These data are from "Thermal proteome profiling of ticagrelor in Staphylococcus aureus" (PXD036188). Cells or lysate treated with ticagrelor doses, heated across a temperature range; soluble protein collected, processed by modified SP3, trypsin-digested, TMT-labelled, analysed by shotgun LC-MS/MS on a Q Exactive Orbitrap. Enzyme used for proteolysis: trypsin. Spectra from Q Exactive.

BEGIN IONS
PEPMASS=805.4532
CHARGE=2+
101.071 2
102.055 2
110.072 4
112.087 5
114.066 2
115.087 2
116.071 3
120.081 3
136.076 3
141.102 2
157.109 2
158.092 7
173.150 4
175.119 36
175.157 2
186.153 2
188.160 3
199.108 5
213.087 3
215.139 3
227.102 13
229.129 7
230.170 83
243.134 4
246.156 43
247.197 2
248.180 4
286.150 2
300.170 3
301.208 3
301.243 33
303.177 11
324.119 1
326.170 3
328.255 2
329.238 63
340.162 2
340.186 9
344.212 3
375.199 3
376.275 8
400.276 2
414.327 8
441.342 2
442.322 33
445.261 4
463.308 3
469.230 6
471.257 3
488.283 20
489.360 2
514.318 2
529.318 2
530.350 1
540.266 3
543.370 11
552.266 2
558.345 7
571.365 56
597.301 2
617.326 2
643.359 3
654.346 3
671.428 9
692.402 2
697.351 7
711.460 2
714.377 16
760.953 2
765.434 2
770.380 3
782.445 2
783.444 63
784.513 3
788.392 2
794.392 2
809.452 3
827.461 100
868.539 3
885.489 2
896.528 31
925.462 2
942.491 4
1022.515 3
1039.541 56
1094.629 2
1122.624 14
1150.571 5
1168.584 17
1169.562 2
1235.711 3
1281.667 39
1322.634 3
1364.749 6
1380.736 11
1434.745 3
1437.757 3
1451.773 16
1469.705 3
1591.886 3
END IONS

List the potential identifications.
(+229.16)-VIEPDLPELEAR (0.99)

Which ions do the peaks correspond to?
[(827.461, "y7"), (230.170, "whole tag"), (783.444, "b5"), (329.238, "b1"), (1039.541, "y9"), (571.365, "b3"), (246.156, "y2"), (1281.667, "y11"), (175.119, "y1"), (442.322, "b2"), (301.243, "a1"), (896.528, "b6"), (488.283, "y4"), (1168.584, "y10"), (714.377, "y6"), (1122.624, "b8"), (227.102, "internal-EP"), (543.370, "a3"), (340.186, "internal-IEP"), (414.327, "a2"), (158.092, "y1-NH3"), (697.351, "y6-NH3"), (229.129, "y2-NH3"), (1364.749, "b10"), (469.230, "internal-PELE"), (112.087, "imm(R-NH3)"), (199.108, "internal-EP-CO"), (1150.571, "y10-H2O"), (243.134, "internal-IE"), (942.491, "y8"), (809.452, "y7-H2O"), (213.087, "internal-PD"), (326.170, "internal-PDL"), (1022.515, "y9-NH3"), (868.539, "a6"), (540.266, "internal-PELEA"), (375.199, "y3"), (1235.711, "b9"), (471.257, "y4-NH3"), (215.139, "internal-IE-CO"), (552.266, "internal-PDLPE"), (1094.629, "a8"), (157.109, "y1-H2O"), (925.462, "y8-NH3"), (102.055, "imm(E)"), (617.326, "y5"), (765.434, "b5-H2O")]

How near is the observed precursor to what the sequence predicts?
Theoretical m/z 805.4536; mass error -0.5 ppm.

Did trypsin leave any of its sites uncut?
None present.

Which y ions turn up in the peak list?
y1, y2, y3, y4, y5, y6, y7, y8, y9, y10 and y11.